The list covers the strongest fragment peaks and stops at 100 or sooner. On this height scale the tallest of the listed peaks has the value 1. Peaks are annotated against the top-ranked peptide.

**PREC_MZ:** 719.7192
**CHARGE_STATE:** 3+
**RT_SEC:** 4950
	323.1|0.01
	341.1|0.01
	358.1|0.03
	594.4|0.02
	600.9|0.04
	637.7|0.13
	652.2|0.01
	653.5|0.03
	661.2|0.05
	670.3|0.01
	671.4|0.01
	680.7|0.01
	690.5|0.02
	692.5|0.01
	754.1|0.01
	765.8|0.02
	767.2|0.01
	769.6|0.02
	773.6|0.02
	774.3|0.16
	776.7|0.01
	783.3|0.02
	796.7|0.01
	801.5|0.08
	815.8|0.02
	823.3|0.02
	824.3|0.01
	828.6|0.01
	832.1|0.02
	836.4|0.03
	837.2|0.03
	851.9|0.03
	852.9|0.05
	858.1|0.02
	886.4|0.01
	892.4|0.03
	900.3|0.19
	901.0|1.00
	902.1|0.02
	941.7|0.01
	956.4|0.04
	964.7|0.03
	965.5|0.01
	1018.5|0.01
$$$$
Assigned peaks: y(11)(2+) at 661.2, y(13)(2+) +LI at 774.3, y(14)(2+) +V at 823.3, y(15)(2+) +G at 851.9, y(16)(2+) +P at 901.0, y(16)(3+) at 600.9, y(17)(2+) +Q at 964.7, b(3) +DNQ at 358.1, b(17)(3+) or y(17)-H2O(3+) at 637.7
Proposed peptide: DNQPGVLIQVFEGERARTK
Assignment confidence: fairly high
Alternatives: n/a
Elemental formula: C93H153N29O30; Error: +0.9 ppm; Intensity explained: 63%; Cleavages seen: 6 of 18; Neutral mass: 2156.136 Da

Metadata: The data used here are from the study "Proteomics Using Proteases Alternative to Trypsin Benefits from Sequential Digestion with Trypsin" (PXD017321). Material from Schizosaccharomyces pombe OY26 was analysed. Experimental condition: strain: oy26; material: whole cell lysate; extract: in-gel digest with AspN. Proteins were digested with Asp-N. Tandem mass spectra were obtained on LTQ Orbitrap Elite by means of CID fragmentation. Fragment m/z values are accurate only to about 0.5.